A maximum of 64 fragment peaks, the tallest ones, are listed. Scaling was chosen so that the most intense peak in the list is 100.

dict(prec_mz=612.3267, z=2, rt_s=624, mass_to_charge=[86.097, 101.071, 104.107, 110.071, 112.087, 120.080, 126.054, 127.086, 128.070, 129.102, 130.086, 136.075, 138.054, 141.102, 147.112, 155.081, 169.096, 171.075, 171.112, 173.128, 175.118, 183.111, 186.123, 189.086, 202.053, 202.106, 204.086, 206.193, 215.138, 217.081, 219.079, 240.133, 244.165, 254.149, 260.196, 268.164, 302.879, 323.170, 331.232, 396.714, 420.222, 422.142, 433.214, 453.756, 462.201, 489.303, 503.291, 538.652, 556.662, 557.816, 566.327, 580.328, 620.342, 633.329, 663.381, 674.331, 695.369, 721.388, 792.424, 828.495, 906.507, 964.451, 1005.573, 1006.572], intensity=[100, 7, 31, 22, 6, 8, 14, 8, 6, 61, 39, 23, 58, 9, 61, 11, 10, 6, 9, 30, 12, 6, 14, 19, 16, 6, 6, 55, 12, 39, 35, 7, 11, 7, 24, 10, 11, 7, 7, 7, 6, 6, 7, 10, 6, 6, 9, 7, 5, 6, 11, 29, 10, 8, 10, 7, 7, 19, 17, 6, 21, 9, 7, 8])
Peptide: AM[Oxidation]VK[Carbamidomethyl]TMSAALK
Reliability: 0.90
Runners-up: none
Molecular formula: C51H94N14O16S2; Share of listed intensity explained: 44%; Bond coverage: 8 of 10; Protein match: Lipoamide acyltransferase component of branched-chain alpha-keto acid dehydrogenase complex, mitochondrial (Dbt, P53395); Residues: 262-272; Organism: Mus musculus
Fragment annotation:
mz,ion
147.112,y1 +K
260.196,y2 +L
331.232,y3 +A
489.303,y5 +SA
620.342,y6 +M
721.388,y7 +T
906.507,y8 +K[Carbamidomethyl]
453.756,y8 2+
1005.573,y9 +V
503.291,y9 2+
219.079,b2 +AM[Oxidation]
964.451,b9
129.102,y1-H2O
130.086,y1-NH3
155.081,b2-CH4SO
254.149,b3-CH4SO
580.328,p-CH4SO 2+
86.097,Imm-L/I
1006.572,y9 13C

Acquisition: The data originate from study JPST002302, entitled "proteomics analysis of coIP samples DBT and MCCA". The material is from Mus musculus. The sample: treatment: anti-DBT antibody pull-down. Protease for the digest: trypsin. Run on Q Exactive, fragmented with HCD.